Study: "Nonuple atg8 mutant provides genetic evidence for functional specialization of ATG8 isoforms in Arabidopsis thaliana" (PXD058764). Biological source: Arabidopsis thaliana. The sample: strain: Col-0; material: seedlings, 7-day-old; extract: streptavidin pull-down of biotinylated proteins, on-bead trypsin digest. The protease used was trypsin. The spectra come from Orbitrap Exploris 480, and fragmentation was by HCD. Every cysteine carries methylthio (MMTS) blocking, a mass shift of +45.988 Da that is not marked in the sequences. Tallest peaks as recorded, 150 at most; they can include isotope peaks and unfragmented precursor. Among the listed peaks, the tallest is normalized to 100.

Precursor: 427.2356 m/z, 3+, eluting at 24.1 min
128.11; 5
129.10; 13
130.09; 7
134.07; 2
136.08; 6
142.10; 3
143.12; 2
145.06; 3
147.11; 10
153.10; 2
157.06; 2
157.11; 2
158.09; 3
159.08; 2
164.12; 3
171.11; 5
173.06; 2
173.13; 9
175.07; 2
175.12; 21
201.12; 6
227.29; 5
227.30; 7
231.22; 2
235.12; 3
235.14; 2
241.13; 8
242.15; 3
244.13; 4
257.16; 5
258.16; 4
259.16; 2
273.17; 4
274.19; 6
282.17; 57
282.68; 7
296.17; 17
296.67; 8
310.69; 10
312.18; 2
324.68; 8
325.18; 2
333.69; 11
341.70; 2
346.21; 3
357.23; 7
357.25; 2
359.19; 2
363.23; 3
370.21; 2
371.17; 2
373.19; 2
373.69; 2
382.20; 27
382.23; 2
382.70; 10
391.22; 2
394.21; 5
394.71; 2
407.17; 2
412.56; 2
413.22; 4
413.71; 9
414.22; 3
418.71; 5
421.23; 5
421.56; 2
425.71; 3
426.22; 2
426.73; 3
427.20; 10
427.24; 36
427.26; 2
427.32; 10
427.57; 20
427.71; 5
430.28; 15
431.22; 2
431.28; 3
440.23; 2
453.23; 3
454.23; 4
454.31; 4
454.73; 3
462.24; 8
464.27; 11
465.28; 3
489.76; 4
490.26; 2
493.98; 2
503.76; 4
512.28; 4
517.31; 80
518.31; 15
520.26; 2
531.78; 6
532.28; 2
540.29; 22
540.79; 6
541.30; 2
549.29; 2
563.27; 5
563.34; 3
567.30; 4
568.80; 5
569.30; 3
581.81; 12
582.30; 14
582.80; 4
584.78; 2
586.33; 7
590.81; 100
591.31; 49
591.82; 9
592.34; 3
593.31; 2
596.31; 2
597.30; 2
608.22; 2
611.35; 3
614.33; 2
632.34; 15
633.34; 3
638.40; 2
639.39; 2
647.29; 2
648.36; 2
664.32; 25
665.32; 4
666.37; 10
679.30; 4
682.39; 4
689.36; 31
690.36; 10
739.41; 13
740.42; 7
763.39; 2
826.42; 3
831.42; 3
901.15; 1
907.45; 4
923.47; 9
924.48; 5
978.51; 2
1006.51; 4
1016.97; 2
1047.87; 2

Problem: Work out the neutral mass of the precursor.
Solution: 1278.685 Da; that is (m/z − 1.00728) times 3.

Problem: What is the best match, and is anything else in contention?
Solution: VTRPHGN[Deamidated]SGVVR (very high)

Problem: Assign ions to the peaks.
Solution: 175.12 (y1), 274.19 (y2), 430.28 (y4), 517.31 (y5), 632.34 (y6), 689.36 (y7), 826.42 (y8), 413.71 (y8(2+)), 923.47 (y9), 462.24 (y9(2+)), 540.29 (y10(2+)), 590.81 (y11(2+)), 394.21 (y11(3+)), 201.12 (b2), 357.23 (b3), 296.17 (b5(2+)), 648.36 (b6), 324.68 (b6(2+)), 763.39 (b7), 382.20 (b7(2+)), 907.45 (b9), 454.23 (b9(2+)), 1006.51 (b10), 503.76 (b10(2+)), 157.11 (y1-H2O), 158.09 (y1-NH3), 257.16 (y2-NH3), 614.33 (y6-H2O), 453.23 (y9-H2O(2+)), 531.78 (y10-NH3(2+)), 581.81 (y11-H2O(2+)), 582.30 (y11-NH3(2+)), 373.19 (b7-H2O(2+)), 373.69 (b7-NH3(2+)), 173.13 (a2), 978.51 (a10), 421.23 (precursor-H2O(3+)), 427.24 (precursor(3+)), 145.06 (internal SG), 173.06 (internal GN[Deamidated]), 235.12 (internal PH), 244.13 (internal SGV), 258.16 (internal TR), 407.17 (internal PHGN[Deamidated]), 259.16 (internal TR 13C), 296.67 (b5(2+) 13C), 325.18 (b6(2+) 13C), 382.70 (b7(2+) 13C), 414.22 (y8(2+) 13C), 421.56 (precursor-H2O(3+) 13C), 427.57 (precursor(3+) 13C), 431.28 (y4 13C), 454.73 (b9(2+) 13C), 518.31 (y5 13C), 532.28 (y10-NH3(2+) 13C), 540.79 (y10(2+) 13C), 541.30 (y10(2+) 13C2), 582.80 (y11-NH3(2+) 13C), 591.31 (y11(2+) 13C), 591.82 (y11(2+) 13C2), 633.34 (y6 13C), 690.36 (y7 13C), 924.48 (y9 13C)